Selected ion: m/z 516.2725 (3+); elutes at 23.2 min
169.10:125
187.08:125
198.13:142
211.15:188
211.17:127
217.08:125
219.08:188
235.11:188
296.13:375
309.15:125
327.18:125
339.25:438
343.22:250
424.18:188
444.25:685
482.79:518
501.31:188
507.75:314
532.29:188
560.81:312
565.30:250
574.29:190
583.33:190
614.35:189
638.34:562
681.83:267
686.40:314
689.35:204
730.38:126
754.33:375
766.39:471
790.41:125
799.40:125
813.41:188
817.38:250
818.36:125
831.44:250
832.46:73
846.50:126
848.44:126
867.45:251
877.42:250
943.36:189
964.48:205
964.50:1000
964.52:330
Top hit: ESPLGVPTQSAHPAR (confidence 0.99)
Molecular formula: C66H107N21O22
Mass error: +3.7 ppm
Share of listed intensity explained: 40%
Neutral mass: 1545.796 Da
Fragment assignments:
343.22  y3
638.34  y6
766.39  y7
867.45  y8
964.50  y9
532.29  y10^2
560.81  y11^2
444.25  y13^3
217.08  b2
583.33  b6
296.13  b3-H2O
565.30  b6-H2O

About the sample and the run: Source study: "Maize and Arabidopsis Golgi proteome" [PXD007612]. Species listed for the study: Arabidopsis thaliana and Zea mays. The study compares the proteomes of ER and Golgi membranes isolated by flotation centrifugation from etiolated maize coleoptiles and young Arabidopsis leaves, focusing on cell wall synthesis enzymes. Maize Golgi membranes were further separated by free-flow electrophoresis into fractions to examine how the proteins are distributed across them. Protein cleavage by trypsin. Note that the instrument was TripleTOF 5600.